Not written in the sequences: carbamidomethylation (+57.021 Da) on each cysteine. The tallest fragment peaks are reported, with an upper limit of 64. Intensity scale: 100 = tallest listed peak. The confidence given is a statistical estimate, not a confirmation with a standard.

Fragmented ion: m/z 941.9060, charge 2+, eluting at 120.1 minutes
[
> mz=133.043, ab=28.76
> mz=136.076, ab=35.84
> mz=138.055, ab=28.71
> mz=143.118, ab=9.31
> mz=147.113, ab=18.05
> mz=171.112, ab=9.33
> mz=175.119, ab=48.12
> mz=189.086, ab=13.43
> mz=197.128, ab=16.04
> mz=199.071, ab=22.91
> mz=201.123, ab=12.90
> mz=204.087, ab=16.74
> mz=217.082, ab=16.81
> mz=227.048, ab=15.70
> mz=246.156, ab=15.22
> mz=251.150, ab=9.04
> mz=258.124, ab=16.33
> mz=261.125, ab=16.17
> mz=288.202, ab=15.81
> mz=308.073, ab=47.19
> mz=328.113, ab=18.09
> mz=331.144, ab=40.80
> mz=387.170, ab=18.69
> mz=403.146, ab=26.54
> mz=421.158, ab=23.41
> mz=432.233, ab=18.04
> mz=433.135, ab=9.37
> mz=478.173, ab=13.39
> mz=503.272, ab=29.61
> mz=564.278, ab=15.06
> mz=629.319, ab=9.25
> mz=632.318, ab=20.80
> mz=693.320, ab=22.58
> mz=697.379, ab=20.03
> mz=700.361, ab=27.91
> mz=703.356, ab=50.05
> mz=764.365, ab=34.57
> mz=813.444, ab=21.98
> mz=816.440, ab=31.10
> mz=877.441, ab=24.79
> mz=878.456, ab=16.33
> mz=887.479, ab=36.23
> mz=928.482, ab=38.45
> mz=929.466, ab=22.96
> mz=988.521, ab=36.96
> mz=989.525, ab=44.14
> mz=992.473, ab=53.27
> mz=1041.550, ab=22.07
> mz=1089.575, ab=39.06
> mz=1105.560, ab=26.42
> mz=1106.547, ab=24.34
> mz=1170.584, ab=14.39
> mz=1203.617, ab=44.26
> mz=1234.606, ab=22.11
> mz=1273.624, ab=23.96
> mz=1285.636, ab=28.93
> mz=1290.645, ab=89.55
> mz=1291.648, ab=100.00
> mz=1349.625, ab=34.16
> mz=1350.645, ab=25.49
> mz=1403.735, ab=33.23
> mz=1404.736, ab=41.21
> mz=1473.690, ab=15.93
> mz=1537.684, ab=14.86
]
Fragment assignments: 175.119 = y1+ | 189.086 = a2+ | 199.071 = b2-H2O+ | 217.082 = b2+ | 288.202 = y2+ | 328.113 = b3-H2O+ | 403.146 = b4+ | 433.135 = EGMD internal | 564.278 = y4+ | 693.320 = y5+ | 700.361 = y6-CH4SO+ | 764.365 = y6+ | 813.444 = y7-CH4SO+ | 877.441 = y7+ | 992.473 = y8+ | 1041.550 = y9-CH4SO+ | 1105.560 = y9+ | 1234.606 = y10+ | 1349.625 = y11+ | 1473.690 = y13-CH4SO+ | 1537.684 = y13+
Best candidate: DTEGMDEIDLAEM[Oxidation]ELR, probability 0.99
Modified residues: oxidation on M13
Intensity explained: 29%
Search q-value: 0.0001
Protein: Plasma membrane calcium-transporting ATPase 4 (Atp2b4, Q6Q477)
Location: 1073-1088
Observed mass: 1881.797 Da
Stretches of unproven order: D1-T2, M13-E14
Probable second peptide in the scan: AVCM[Oxidation]LSNTTAIAEAWAR (2+, m/z 940.95): 171.112 = b2+ | 246.156 = y2+ | 331.144 = b3+ | 432.233 = y3+ | 503.272 = y4+ | 632.318 = y5+ | 703.356 = y6+ | 816.440 = y7+ | 887.479 = y8+ | 988.521 = y9+ | 1089.575 = y10+ | 1203.617 = y11+ | 1290.645 = y12+ | 1403.735 = y13+

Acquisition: The sample was taken from Mus musculus. Recorded for this sample: material: whole brain; genotype: wild type (Grb2 fl/fl control). Protein digestion was performed with trypsin. Instrument = Q Exactive Plus; fragmentation = HCD.